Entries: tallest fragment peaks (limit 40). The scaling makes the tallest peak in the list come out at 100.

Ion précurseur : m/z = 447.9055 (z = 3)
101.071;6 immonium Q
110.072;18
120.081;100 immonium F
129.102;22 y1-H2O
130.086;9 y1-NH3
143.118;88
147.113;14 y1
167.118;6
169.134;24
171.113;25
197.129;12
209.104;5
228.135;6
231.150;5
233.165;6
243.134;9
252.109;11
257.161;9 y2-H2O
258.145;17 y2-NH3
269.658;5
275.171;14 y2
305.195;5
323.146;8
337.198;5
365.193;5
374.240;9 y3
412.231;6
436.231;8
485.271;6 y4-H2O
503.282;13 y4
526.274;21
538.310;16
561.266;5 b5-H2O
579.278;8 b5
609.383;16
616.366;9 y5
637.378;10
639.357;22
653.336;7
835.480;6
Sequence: KTDSFFLEVQK
Probability: 99%
PTMs: none | Chemical formula: C62H96N14O19 | Theoretical neutral mass: 1340.6976 Da | Precursor mass error: -2.2 ppm | Explained intensity: 40% | Bonds covered: 6 of 10 | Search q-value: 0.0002 | Organism: Mus musculus | Observed mass: 1340.695 Da | Order taken from the database: K1-F5

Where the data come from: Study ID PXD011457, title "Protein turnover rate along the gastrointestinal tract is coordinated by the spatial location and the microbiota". The origin of the sample is Mus musculus. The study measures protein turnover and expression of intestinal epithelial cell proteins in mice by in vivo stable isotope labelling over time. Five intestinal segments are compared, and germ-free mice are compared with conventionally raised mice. The sample: fraction: SAX fraction pH 11. Digestion protease: trypsin. Fragmented using HCD.